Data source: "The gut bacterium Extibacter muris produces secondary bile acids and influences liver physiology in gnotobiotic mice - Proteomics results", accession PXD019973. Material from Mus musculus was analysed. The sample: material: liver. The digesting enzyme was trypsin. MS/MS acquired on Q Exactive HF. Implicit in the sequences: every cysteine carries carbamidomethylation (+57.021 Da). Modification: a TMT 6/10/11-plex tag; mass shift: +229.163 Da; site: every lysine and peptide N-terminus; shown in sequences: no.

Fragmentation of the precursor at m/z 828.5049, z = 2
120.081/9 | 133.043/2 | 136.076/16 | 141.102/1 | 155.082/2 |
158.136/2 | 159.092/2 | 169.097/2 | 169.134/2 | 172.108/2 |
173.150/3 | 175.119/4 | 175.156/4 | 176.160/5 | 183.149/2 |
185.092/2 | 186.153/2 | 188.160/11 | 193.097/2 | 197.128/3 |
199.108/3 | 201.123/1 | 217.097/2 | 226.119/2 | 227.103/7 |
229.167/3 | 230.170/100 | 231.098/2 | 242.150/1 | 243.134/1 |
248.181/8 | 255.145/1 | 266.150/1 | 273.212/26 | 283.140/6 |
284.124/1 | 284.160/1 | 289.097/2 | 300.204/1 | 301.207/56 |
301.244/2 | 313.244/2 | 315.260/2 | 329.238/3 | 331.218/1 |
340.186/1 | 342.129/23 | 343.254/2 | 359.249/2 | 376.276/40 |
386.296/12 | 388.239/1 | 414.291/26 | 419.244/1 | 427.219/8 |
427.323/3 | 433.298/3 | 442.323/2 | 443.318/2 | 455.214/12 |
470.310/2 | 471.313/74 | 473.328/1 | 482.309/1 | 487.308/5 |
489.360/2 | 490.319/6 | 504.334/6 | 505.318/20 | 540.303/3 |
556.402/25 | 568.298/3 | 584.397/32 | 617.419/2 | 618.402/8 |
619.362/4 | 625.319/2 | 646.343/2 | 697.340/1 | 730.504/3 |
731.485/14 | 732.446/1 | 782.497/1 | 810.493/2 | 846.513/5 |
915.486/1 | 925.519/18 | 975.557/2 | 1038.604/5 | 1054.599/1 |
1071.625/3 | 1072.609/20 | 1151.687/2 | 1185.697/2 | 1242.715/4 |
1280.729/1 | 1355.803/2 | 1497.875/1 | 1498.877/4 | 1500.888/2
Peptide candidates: {"AIGLPEDLIQ[Deamidated]K": 0.99}
Modified residues: deamidation on Q10; Calculated mass: 1654.9911 Da; Precursor mass error: +2.5 ppm; Share of listed intensity explained: 75%; From protein: Fatty acid-binding protein, liver (Fabp1, P12710); Residues: 21-31; Protein's organism: Mus musculus; Stretches of unproven order: none
Assignments: int(PE-CO) at 199.108, int(PE) at 227.103, whole tag at 230.170, int(IQ[Deamidated]) at 243.134, a1 at 273.212, b1 at 301.207, int(LPE) at 340.186, int(PED) at 342.129, y1-NH3 at 359.249, y1 at 376.276, a2 at 386.296, b2 at 414.291, a3 at 443.318, int(LPED) at 455.214, b3 at 471.313, y2-H2O at 487.308, y2 at 505.318, a4 at 556.402, int(PEDLI) at 568.298, b4 at 584.397, y3 at 618.402, int(PEDLIQ[Deamidated]) at 697.340, y4 at 731.485, a6 at 782.497, b6 at 810.493, y5 at 846.513, b7 at 925.519, y6 at 975.557, b8 at 1038.604, y7-H2O at 1054.599, y7 at 1072.609, b9 at 1151.687, y8 at 1185.697, y9 at 1242.715, b10 at 1280.729, y10 at 1355.803